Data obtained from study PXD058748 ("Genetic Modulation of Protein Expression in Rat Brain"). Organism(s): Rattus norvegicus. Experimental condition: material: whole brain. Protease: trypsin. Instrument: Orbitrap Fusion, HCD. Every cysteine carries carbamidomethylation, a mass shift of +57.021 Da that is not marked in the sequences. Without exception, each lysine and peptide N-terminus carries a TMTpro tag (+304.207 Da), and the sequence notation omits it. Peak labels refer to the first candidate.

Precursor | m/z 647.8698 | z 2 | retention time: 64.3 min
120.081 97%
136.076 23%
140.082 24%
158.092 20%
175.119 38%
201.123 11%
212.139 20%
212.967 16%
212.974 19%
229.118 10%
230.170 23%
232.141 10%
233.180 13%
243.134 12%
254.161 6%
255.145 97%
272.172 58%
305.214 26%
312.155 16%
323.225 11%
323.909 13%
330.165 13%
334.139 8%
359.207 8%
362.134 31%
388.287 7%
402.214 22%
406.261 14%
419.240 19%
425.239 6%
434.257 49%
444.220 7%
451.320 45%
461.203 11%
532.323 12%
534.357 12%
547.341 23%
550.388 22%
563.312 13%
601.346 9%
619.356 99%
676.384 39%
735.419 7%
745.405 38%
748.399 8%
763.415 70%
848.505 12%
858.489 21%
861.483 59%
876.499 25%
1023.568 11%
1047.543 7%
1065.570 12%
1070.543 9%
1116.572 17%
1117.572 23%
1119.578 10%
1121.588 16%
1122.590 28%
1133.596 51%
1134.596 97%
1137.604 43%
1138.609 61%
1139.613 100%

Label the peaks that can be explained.
175.119 is y1; 272.172 is y2; 419.240 is y3; 532.323 is y4; 619.356 is y5; 748.399 is y6; 861.483 is y7; 434.257 is b1; 547.341 is b2; 676.384 is b3; 763.415 is b4; 876.499 is b5; 1023.568 is b6; 158.092 is y1-NH3; 254.161 is y2-H2O; 255.145 is y2-NH3; 402.214 is y3-NH3; 601.346 is y5-H2O; 745.405 is b4-H2O; 858.489 is b5-H2O; 406.261 is a1; 735.419 is a4; 848.505 is a5; 201.123 is internal-SL; 243.134 is internal-LE; 312.155 is internal-LES-H2O; 330.165 is internal-LES; 120.081 is F immonium; 305.214 is whole tag

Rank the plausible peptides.
ELESLFPR
How sure: confident, 99%

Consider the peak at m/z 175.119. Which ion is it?
The ion y1 accounts for m/z 175.119: the last residue (R), charge 1+.

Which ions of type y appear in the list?
y1, y2, y3, y4, y5, y6 and y7.